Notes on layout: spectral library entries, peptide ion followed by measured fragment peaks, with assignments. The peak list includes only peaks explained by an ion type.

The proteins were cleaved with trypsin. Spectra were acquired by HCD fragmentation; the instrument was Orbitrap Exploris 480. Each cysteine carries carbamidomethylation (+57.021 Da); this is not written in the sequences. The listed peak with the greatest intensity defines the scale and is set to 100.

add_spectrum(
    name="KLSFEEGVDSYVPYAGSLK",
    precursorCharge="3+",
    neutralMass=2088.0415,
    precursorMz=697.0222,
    peak_list=[
    (120.081,11,"imm. F"),
    (129.102,20,"y1-H2O"),
    (136.076,71,"imm. Y"),
    (147.113,10,"y1"),
    (368.205,25,"y7++"),
    (404.251,7,"y4"),
    (475.290,15,"y5"),
    (476.217,13,"internal PYAGS"),
    (589.300,9,"internal PYAGSL"),
    (638.351,14,"y6"),
    (669.320,19,"b12-NH3++"),
    (735.403,100,"y7"),
    (791.392,11,"b7"),
    (834.473,12,"y8"),
    (890.461,9,"b8"),
    (1005.492,10,"b9"),
    (1074.509,16,"b10-H2O"),
    (1092.520,15,"b10"),
    (1255.584,17,"b11")
]
)
Confidence: confident, 99%

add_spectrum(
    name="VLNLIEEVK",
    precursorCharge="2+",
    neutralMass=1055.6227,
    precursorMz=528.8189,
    peak_list=[
    (129.102,35,"y1-H2O"),
    (130.086,12,"y1-NH3"),
    (147.113,19,"y1"),
    (185.165,100,"a2"),
    (213.160,34,"b2"),
    (246.182,15,"y2"),
    (327.203,17,"b3"),
    (341.219,15,"internal LNL"),
    (357.213,9,"y3-H2O"),
    (372.176,11,"internal IEE"),
    (375.224,9,"y3"),
    (470.261,7,"internal NLIE"),
    (486.257,8,"y4-H2O"),
    (504.267,27,"y4"),
    (617.351,32,"y5"),
    (730.434,24,"y6"),
    (827.451,11,"y7-NH3"),
    (844.477,68,"y7"),
    (957.561,16,"y8")
]
)
Confidence: confident, 99%